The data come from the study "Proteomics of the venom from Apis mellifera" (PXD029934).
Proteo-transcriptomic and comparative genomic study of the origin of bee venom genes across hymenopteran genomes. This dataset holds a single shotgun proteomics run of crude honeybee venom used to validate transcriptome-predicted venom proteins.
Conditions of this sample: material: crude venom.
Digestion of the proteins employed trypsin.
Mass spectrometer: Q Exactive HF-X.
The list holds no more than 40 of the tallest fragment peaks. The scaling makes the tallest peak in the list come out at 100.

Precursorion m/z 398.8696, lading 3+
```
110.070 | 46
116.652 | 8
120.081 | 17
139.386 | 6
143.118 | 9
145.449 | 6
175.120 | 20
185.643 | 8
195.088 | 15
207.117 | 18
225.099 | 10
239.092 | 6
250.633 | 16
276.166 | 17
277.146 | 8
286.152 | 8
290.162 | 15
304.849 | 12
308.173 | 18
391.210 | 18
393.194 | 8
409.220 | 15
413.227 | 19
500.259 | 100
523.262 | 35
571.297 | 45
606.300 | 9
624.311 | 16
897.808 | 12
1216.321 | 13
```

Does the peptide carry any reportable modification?
No, none to report.

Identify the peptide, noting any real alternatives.
- HGLTNTASHTR | 99%

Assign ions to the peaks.
y_4 500.259
imm. H 110.070
y_5 571.297
b_5 523.262
y_1 175.120
y_3 413.227
b_3 308.173
b_4-H2O 391.210
y_3++ 207.117
y_2 276.166
b_6 624.311
y_4++ 250.633
b_2 195.088
b_3-H2O 290.162
b_4 409.220
internal SH 225.099
b_6-H2O 606.300
y_5++ 286.152
precursor-NH3+++ 393.194
y_5-H2O++ 277.146